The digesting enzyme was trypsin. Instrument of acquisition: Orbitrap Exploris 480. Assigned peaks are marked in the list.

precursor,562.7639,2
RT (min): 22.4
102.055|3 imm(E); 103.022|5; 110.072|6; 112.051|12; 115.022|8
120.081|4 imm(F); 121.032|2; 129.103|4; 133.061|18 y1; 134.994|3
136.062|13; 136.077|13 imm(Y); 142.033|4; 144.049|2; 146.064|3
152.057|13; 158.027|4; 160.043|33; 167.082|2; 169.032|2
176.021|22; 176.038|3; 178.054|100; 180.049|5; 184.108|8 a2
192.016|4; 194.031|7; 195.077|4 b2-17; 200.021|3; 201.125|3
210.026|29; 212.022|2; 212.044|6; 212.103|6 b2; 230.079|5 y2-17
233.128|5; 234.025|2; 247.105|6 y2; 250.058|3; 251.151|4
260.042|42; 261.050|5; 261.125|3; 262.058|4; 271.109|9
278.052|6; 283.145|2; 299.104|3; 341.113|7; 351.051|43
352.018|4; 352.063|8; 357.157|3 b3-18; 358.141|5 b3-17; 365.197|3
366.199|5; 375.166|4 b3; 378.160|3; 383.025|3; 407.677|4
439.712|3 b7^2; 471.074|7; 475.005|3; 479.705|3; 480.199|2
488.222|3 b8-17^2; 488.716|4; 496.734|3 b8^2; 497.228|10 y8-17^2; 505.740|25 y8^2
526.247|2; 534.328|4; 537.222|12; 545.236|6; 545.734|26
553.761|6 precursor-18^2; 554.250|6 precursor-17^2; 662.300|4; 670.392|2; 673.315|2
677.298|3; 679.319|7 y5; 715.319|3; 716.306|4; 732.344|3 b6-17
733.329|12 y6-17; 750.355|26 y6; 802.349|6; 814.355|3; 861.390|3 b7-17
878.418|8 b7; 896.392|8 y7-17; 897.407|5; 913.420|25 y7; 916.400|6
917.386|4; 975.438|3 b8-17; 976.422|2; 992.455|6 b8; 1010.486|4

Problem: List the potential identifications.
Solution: {"NPYARFENN": "99%"}

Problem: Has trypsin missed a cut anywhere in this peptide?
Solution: The sequence shows 1: after R5.

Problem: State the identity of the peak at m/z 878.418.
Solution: The peak at m/z 878.418 comes from b7, that is, the first 7 residues (NPYARFE), charge 1+.